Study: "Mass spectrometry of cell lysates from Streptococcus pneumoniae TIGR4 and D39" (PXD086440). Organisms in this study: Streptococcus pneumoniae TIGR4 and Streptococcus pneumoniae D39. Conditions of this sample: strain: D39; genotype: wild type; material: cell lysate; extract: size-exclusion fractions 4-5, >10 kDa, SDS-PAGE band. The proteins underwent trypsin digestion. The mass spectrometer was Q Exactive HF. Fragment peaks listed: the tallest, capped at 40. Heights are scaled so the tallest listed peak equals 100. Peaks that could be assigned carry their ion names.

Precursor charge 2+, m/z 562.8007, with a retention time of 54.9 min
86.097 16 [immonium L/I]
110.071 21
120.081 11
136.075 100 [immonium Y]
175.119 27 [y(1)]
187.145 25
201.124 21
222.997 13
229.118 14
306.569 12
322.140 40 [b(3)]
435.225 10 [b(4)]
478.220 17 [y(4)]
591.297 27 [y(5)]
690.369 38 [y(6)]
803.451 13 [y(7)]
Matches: {"TGYIVITSDR": 0.90}
Modified residues: none
Monoisotopic mass: 1123.5873 Da
Mass error: -0.4 ppm
Matched intensity: 71%
Bonds covered: 5 of 9